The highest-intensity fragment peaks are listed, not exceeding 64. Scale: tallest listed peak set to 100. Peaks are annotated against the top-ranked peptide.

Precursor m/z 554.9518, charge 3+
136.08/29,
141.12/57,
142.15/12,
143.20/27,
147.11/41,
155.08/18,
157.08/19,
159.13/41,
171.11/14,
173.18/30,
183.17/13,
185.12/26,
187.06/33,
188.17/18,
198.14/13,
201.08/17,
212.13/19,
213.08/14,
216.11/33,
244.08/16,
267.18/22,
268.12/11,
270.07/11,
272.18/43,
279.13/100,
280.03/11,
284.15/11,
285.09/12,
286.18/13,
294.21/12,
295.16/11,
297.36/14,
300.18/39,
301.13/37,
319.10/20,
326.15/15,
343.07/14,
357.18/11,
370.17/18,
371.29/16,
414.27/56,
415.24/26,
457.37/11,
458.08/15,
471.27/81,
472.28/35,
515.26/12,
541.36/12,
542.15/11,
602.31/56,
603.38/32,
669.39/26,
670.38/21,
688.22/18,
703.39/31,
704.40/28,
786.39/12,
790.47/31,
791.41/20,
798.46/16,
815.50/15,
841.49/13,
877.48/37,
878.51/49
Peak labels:
147.11 y1
471.27 y5
602.31 y6
703.39 y7
790.47 y8
877.48 y9
300.18 b2
515.26 b4
786.39 b7
669.39 b6-H2O
272.18 a2
414.27 y4 or b3
159.13 immonium W
472.28 y5 M+1
791.41 y8 M+1
Proposed peptide: LWNTATVSSTMGPGIK - secure
Mods: none
Matched intensity: 35%
Cleavages seen: 8 of 15
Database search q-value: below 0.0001
Observed mass: 1661.834 Da

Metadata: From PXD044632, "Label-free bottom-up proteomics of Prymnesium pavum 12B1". Derived from Prymnesium parvum. Conditions of this sample: strain: 12B1; material: lyophilized cell pellet; extract: tryptic peptides (urea/SDS lysate). The proteins had been digested by trypsin. Precursors were fragmented using HCD; instrument: Orbitrap Fusion. Fragment tolerance: 0.5 m/z.